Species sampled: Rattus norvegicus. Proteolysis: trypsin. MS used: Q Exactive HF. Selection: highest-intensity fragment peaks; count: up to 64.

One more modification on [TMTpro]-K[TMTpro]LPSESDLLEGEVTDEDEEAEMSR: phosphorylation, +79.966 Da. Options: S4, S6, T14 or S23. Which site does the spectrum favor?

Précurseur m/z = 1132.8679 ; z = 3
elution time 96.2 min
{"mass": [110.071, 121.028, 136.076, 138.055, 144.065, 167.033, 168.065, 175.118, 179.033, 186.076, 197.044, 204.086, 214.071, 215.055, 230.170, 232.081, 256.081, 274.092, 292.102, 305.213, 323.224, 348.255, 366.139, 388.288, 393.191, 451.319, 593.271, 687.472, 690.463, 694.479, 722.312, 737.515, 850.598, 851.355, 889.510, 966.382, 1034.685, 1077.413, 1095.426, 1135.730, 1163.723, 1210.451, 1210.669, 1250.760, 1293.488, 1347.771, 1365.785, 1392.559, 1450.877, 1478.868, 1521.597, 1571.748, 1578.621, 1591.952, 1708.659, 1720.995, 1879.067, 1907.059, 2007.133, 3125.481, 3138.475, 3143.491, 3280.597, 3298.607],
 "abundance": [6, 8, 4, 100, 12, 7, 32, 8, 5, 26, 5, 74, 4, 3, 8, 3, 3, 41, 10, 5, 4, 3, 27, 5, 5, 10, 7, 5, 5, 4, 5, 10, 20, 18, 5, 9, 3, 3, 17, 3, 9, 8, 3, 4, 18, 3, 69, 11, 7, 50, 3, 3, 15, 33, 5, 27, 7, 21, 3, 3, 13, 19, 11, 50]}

With the modification at T14, the peptide reads [TMTpro]-K[TMTpro]LPSESDLLEGEVT[Phospho]DEDEEAEMSR. b7 at 1365.785, b8 at 1478.868 and b9 at 1591.952 can be explained by T14 but not by S6. There is a fit between y7 at 851.355, y8 at 966.382 and y9 at 1095.426 and T14, and none between y7 at 851.355, y8 at 966.382 and y9 at 1095.426 and S23. b7 at 1365.785, b8 at 1478.868 and b9 at 1591.952 can be explained by T14 but not by S4.

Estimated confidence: 0.99
Fragment ions:
m/z 175.118: y1
m/z 305.213: whole tag
m/z 393.191: y3
m/z 593.271: y5
m/z 722.312: y6
m/z 737.515: b1
m/z 850.598: b2
m/z 851.355: y7
m/z 889.510: b11++
m/z 966.382: y8
m/z 1034.685: b4
m/z 1077.413: y9-H2O
m/z 1095.426: y9
m/z 1135.730: a5
m/z 1163.723: b5
m/z 1210.451: y10
m/z 1250.760: b6
m/z 1293.488: y11-H3PO4
m/z 1347.771: b7-H2O
m/z 1365.785: b7
m/z 1392.559: y12-H3PO4
m/z 1450.877: a8
m/z 1478.868: b8
m/z 1521.597: y13-H3PO4
m/z 1578.621: y14-H3PO4
m/z 1591.952: b9
m/z 1720.995: b10
m/z 1879.067: a12
m/z 1907.059: b12